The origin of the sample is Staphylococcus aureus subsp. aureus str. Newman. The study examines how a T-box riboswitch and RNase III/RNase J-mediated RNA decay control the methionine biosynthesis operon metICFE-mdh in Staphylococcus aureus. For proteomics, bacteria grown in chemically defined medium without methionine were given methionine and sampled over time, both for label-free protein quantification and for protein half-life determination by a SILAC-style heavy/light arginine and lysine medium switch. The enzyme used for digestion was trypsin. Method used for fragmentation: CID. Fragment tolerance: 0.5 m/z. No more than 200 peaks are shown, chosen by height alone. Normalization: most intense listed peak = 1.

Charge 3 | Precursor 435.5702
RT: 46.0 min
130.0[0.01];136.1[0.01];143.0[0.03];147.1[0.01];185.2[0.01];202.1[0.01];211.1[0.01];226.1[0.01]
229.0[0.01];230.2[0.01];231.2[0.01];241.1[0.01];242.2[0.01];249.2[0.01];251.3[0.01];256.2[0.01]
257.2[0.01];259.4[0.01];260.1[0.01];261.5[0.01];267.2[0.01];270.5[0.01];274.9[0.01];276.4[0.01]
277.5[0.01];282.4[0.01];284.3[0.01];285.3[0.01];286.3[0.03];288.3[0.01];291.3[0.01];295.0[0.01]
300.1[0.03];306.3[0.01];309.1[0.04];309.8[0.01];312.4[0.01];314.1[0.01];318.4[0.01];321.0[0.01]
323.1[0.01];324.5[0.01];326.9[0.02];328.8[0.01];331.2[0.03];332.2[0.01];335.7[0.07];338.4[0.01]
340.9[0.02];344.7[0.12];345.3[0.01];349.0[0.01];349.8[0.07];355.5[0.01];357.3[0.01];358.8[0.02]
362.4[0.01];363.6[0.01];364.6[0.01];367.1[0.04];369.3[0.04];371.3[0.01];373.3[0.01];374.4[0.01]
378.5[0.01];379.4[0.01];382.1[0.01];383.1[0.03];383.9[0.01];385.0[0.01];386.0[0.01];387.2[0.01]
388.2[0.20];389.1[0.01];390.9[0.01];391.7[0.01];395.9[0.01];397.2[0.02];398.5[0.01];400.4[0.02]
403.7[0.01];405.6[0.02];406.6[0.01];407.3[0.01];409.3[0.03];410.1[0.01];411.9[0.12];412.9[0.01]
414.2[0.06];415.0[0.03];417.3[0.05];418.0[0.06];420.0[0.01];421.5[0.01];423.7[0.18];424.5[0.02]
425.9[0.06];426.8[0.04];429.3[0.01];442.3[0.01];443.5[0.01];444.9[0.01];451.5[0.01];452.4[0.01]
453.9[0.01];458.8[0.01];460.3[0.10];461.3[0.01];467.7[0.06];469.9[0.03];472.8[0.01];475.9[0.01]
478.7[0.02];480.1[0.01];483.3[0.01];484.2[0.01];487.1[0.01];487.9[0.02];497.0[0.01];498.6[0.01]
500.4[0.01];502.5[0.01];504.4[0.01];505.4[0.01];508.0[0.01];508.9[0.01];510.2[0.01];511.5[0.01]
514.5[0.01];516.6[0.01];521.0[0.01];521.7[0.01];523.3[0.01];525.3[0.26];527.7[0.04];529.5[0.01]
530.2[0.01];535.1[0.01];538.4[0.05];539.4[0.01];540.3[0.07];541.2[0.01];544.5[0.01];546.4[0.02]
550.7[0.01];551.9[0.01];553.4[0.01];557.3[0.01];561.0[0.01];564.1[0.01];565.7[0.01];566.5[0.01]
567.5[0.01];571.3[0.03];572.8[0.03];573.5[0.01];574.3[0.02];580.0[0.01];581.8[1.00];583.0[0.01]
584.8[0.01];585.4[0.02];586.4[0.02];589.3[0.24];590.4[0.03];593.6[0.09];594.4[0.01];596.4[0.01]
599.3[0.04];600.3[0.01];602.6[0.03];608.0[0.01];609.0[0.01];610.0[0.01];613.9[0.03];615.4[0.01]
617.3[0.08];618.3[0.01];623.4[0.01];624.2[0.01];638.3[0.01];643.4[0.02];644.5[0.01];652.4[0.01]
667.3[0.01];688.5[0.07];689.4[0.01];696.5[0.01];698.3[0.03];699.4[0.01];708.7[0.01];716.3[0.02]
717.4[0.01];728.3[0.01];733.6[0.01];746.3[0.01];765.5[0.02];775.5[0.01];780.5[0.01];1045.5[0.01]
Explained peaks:
540.3: y6
417.3: y9++ +HGV
467.7: y10++ +T
525.3: y11++ +D
581.8: y12++ +I
388.2: y12+++
617.3: y13++ +A
143.0: b2 +AA
765.5: b8
344.7: y11-H2O+++
541.2: y6 iso1
Sequence: AAIDTHGVGAGAVR[Label:13C(6)15N(4)]
P(correct): 99%
Alternative assignments: nothing close
PTMs: a heavy SILAC label on R14
Monoisotopic mass: 1303.6872 Da
Explained intensity: 37%
Bonds covered: 6 of 13
Precursor neutral mass: 1303.689 Da